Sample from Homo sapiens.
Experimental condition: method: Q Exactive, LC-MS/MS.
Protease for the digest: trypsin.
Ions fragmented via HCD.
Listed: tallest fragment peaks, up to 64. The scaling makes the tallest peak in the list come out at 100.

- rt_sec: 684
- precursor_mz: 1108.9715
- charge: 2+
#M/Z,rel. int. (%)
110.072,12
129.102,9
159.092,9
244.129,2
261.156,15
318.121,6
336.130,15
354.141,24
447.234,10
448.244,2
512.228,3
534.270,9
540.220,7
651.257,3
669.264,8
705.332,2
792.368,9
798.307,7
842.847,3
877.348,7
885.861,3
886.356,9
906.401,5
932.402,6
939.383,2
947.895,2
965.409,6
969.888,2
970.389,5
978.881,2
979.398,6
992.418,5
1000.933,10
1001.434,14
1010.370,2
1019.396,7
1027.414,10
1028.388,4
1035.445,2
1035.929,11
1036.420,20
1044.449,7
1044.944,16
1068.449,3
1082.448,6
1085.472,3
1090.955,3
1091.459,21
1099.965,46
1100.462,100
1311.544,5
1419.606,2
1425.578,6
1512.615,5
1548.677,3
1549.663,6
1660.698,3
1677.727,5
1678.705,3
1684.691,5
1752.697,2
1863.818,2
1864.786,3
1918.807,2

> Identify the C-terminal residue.
That is lysine (K).

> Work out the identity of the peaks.
261.156 = y2 +NK, 447.234 = y3 +W, 534.270 = y4 +S, 705.332 = y6 +GN, 792.368 = y7 +S, 906.401 = y8 +N, 1035.445 = y9 +E, 1548.677 = y13, 1677.727 = y14 +E, 1863.818 = y15 +W, 932.402 = y15++, 1000.933 = y16++ +H, 1044.449 = y17++ +S, 354.141 = b3 +ESH, 540.220 = b4 +W, 669.264 = b5 +E, 798.307 = b6 +E, 1068.449 = b8 +NR, 1311.544 = b10 +NE, 1425.578 = b11 +N, 1512.615 = b12 +S, 885.861 = b15++ +GNS, 978.881 = b16++ +W, 1035.929 = b17++ +N, 129.102 = y1-H2O, 244.129 = y2-NH3, 1660.698 = y14-NH3, 992.418 = y16-NH3++, 336.130 = b3-H2O, 651.257 = b5-H2O, 1752.697 = b15-H2O, 877.348 = b15-NH3++, 969.888 = b16-H2O++, 970.389 = b16-NH3++, 1027.414 = b17-NH3++, 512.228 = a4, 1099.965 = precursor-H2O++, 1100.462 = precursor-NH3++, 110.072 = H immonium, 159.092 = W immonium, 1001.434 = y16++ 13C, 1044.944 = y17++ 13C

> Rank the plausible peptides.
ESHWEENRNENSGNSWNK
Confidence: secure, 99%

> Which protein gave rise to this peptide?
Protein SCAF11 (SCAF11, Q99590), residues 1044 to 1061.

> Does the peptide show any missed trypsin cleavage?
Yes: after R8 (1 in all).